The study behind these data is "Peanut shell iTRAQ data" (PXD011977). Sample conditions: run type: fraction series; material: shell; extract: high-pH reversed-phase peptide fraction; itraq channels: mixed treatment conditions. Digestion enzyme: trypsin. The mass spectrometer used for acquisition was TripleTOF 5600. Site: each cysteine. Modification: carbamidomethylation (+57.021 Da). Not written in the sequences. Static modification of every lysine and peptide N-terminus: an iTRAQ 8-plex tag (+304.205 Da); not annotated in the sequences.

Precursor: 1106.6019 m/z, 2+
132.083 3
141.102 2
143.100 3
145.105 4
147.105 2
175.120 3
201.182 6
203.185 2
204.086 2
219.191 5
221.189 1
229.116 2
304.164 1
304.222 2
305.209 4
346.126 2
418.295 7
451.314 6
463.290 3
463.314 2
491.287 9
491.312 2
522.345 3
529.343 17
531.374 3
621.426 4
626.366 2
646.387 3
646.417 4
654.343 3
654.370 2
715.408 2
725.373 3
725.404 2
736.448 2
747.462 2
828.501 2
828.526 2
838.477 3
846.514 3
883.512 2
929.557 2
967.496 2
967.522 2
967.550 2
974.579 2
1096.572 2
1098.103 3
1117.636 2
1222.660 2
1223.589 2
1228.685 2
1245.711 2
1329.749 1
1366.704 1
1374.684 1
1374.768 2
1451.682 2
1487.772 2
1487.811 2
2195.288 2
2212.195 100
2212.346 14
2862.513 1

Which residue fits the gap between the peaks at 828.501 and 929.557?
Gap: 101.056 | Match: threonine (T) | Residue mass: 101.048

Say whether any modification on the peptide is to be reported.
No modifications to list.

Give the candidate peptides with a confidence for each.
#1 WYALEQSTTLADAGLIR, firm

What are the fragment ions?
{"y1": 175.120, "a1": 463.290, "b1": 491.287, "y5": 529.343, "a2": 626.366, "b2": 654.343, "y7": 715.408, "b3": 725.404, "y8": 828.501, "b4": 838.477, "y9": 929.557, "b5": 967.522, "p-NH3(2+)": 1098.103, "y11": 1117.636, "b9-H2O": 1366.704, "y14": 1487.811, "p": 2212.195}

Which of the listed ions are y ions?
y1, y5, y7, y8, y9, y11 and y14.